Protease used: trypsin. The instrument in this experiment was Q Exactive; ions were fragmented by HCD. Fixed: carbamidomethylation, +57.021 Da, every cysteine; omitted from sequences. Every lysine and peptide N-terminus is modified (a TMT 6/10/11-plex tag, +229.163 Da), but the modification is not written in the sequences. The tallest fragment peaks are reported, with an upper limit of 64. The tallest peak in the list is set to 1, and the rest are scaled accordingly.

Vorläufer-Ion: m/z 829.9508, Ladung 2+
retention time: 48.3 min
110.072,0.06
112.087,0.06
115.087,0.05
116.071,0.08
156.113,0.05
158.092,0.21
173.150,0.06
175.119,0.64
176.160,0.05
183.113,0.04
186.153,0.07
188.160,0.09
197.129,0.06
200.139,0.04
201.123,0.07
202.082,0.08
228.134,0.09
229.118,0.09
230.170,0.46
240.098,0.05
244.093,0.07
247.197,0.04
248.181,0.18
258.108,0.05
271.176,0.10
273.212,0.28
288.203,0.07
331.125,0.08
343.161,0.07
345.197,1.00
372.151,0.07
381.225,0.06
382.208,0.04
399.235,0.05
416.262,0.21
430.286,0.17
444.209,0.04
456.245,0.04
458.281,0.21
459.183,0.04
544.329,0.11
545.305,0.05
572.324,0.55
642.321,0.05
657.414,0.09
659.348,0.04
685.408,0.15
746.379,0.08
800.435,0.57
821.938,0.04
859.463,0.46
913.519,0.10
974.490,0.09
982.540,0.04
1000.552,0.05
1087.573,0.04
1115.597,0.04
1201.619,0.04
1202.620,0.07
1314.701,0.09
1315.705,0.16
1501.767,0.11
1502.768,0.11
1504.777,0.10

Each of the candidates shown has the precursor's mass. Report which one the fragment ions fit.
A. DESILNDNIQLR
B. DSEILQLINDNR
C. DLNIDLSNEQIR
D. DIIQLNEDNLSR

Candidate C, DLNIDLSNEQIR. Matched ions (b and y): 5 for A, 3 for B, 18 for C and 5 for D.

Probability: 99%
Fragment matches: 175.119 = y1; 288.203 = y2; 416.262 = y3; 545.305 = y4; 659.348 = y5; 746.379 = y6; 859.463 = y7; 974.490 = y8; 1087.573 = y9; 1201.619 = y10; 1314.701 = y11; 345.197 = b1; 458.281 = b2; 572.324 = b3; 685.408 = b4; 800.435 = b5; 913.519 = b6; 1000.552 = b7; 158.092 = y1-NH3; 271.176 = y2-NH3; 399.235 = y3-NH3; 642.321 = y5-NH3; 982.540 = b7-H2O; 430.286 = a2; 544.329 = a3; 657.414 = a4; 183.113 = internal LS-H2O; 200.139 = internal LN-CO; 201.123 = internal LS; 202.082 = internal SN; 228.134 = internal LN; 229.118 = internal ID; 240.098 = internal EQ-H2O; 244.093 = internal NE; 258.108 = internal EQ; 331.125 = internal SNE; 343.161 = internal NID; 372.151 = internal NEQ; 444.209 = internal LSNE; 456.245 = internal LNID; 459.183 = internal SNEQ; 112.087 = imm. R-NH3; 230.170 = tag ion